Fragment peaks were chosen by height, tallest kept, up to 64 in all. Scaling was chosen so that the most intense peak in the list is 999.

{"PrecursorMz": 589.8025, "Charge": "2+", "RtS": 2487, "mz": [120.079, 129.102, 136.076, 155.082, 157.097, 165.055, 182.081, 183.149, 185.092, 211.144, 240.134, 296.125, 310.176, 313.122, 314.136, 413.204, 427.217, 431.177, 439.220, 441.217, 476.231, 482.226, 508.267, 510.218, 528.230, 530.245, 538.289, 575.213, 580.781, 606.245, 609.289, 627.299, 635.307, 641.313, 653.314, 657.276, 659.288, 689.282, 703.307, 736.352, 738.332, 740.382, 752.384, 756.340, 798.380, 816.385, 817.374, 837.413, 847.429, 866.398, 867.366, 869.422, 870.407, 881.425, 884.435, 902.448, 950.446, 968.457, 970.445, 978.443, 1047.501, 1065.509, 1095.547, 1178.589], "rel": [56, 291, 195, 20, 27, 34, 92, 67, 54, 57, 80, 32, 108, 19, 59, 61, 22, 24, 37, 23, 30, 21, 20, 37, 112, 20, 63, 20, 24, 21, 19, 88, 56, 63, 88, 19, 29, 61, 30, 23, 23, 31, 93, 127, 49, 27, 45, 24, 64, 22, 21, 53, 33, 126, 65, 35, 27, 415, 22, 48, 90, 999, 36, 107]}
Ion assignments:
* 136.076 = immonium Y
* 157.097 = int. PS-CO
* 182.081 = y1
* 183.149 = a2
* 185.092 = int. PS
* 211.144 = b2
* 296.125 = int. PSE-H2O
* 310.176 = y2
* 314.136 = int. PSE
* 413.204 = int. PSEV
* 427.217 = b4
* 431.177 = int. SEVD
* 439.220 = y3
* 441.217 = y7^2+
* 528.230 = int. PSEVD
* 538.289 = y4
* 627.299 = int. PSEVDV
* 635.307 = y5-H2O
* 641.313 = b6
* 653.314 = y5
* 740.382 = b7
* 752.384 = y6
* 869.422 = b8
* 881.425 = y7
* 950.446 = y8-H2O
* 968.457 = y8
* 1047.501 = y9-H2O
* 1065.509 = y9
* 1178.589 = prec
Rank 1: IPSEVDVEKY
Probability: 0.99
Not ruled out: n/a
Precursor mass error: +3.2 ppm
Intensity explained: 68%
Protein: Transcription factor SPT20 homolog (SUPT20H, Q8NEM7)
Protein positions: 302-311

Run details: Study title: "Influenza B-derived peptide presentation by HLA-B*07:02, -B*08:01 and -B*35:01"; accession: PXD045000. The biological material was derived from Homo sapiens. Sample conditions: strain: C1R.B*35:01; material: B-lymphoblastoid cells; genotype: transfected with HLA-B*35:01; treatment: uninfected; extract: HLA class I peptides immunopurified with W6/32 antibody; fraction: pool 5. Digestion enzyme: none used. The experiment used Q Exactive as its mass spectrometer.